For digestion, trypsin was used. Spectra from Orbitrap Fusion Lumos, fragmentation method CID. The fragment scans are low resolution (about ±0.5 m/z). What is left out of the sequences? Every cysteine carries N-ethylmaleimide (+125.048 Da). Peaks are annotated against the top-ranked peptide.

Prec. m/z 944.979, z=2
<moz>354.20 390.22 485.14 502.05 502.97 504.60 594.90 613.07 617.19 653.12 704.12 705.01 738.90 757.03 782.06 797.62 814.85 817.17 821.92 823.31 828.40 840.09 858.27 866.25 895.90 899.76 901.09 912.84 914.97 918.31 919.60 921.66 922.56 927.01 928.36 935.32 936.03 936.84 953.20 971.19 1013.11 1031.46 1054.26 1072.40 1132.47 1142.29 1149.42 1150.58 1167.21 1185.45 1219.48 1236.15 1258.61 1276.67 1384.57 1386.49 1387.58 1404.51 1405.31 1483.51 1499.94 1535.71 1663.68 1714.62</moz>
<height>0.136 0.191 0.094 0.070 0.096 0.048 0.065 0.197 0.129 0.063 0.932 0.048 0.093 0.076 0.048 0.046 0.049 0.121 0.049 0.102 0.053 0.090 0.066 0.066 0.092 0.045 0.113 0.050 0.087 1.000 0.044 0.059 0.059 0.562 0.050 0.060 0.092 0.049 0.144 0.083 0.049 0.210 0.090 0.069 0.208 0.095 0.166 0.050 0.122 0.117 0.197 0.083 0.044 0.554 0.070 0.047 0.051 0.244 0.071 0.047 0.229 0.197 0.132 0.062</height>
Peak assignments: b3 at 354.20, y4 at 390.22, b4 at 485.14, y5 at 502.97, b5 at 613.07, y6 at 617.19, b6-NH3 at 653.12, y7 at 704.12, y7 isotope at 705.01, b7 at 757.03, y8 at 817.17, y16-H2O++ at 823.31, b8-H2O at 840.09, b8 at 858.27, y9 at 918.31, parent-H2O++ at 936.03, b9-H2O at 953.20, b9 at 971.19, y10 at 1031.46, b10-H2O at 1054.26, b10 at 1072.40, y11 at 1132.47, b11 at 1185.45, y12 at 1219.48, y13-H2O at 1258.61, y13 at 1276.67, y14-NH3 at 1387.58, y14 at 1404.51, y14 isotope at 1405.31, y15 at 1535.71, y16 at 1663.68, b17 at 1714.62
Top hit: PQQMQGSTITISNIGSAR [confident]
Mods: none
Cleavages seen: 14 of 17
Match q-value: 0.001
Observed mass: 1887.943 Da